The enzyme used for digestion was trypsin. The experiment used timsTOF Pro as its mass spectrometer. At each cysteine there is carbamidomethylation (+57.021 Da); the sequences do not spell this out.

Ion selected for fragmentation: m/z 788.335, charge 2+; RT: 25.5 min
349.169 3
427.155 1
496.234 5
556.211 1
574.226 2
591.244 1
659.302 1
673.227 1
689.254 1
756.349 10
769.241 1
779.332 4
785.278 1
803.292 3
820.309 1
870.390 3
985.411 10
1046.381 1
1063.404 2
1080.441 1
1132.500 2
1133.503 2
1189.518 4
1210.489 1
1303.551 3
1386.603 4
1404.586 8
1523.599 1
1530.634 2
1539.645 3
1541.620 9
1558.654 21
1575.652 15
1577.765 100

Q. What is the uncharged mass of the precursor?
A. M = (m/z − 1.00728) × 2 = 1574.655 Da.

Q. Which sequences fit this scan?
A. GNTNGFDNPYFSDK
P(correct): 99%
Alternative assignments: n/a

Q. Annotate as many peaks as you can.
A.
y3: 349.169
b5-NH3: 427.155
y4: 496.234
b6-NH3: 574.226
b6: 591.244
y5: 659.302
b7-NH3: 689.254
y6: 756.349
p-H2O++: 779.332
b8-NH3: 803.292
b8: 820.309
y7: 870.390
y8: 985.411
b10-NH3: 1063.404
b10: 1080.441
y9: 1132.500
y9 isotope: 1133.503
y10: 1189.518
b11-NH3: 1210.489
y11: 1303.551
y12-H2O: 1386.603
y12: 1404.586
p: 1575.652

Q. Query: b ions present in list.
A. b6, b8 and b10.

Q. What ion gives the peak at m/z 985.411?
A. The ion observed at m/z 985.411 is y8. It represents the last 8 residues (DNPYFSDK), charge 1+.

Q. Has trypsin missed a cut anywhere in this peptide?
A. No, none.

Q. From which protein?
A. Glycoside hydrolase family 32 protein (PDIGIT_LOCUS13780, A0A9W4URN3), residues 448 to 461.